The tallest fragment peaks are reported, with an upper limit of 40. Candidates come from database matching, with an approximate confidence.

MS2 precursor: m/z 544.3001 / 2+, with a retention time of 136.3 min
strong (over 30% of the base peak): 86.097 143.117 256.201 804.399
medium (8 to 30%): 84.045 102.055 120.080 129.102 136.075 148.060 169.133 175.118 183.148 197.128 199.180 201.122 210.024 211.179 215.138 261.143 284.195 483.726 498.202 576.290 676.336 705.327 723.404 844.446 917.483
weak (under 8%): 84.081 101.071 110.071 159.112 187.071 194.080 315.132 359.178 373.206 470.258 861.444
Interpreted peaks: y(1) +R = 175.118 | y(5) = 576.290 | y(6) +E = 705.327 | y(7) +V = 804.399 | y(8) +I = 917.483 | b(2) +(+57.02)-LI = 284.195 | a(1) = 143.117 | a(2) = 256.201 | EG internal = 187.071 | Imm-E-H2O = 84.045 | Imm-L/I = 86.097 | Imm-E = 102.055
Best candidate: (+57.02)-LIVEGVNMR
Confidence: medium, 80%
Precursor neutral mass: 1086.586 Da

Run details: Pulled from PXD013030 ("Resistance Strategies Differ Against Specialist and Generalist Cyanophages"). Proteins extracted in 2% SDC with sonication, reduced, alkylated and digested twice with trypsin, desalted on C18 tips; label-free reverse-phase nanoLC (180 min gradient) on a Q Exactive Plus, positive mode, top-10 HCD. Experimental condition: organism: Synechococcus; treatment: cyanophage infection. Enzymatic digestion was performed using trypsin. Fragmentation mode: HCD.